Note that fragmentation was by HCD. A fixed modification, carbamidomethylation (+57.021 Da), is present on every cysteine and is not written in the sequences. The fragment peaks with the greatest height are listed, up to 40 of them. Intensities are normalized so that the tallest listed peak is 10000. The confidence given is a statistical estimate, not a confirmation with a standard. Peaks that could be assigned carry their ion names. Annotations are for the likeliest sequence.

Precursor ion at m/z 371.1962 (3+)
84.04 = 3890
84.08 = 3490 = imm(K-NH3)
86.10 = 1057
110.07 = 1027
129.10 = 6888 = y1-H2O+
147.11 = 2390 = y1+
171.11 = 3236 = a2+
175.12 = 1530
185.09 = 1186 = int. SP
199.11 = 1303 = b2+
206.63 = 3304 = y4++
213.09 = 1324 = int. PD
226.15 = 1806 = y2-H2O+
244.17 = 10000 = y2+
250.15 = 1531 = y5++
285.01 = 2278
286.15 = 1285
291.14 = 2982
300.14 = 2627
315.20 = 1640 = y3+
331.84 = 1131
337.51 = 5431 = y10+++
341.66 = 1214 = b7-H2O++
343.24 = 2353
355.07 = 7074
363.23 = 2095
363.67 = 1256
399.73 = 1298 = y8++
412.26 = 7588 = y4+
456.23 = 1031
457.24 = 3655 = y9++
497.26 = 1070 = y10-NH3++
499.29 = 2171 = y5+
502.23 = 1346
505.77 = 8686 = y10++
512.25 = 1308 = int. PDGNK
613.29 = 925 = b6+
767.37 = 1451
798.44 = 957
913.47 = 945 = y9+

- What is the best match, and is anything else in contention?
  TPDGNKSPAPK (0.99)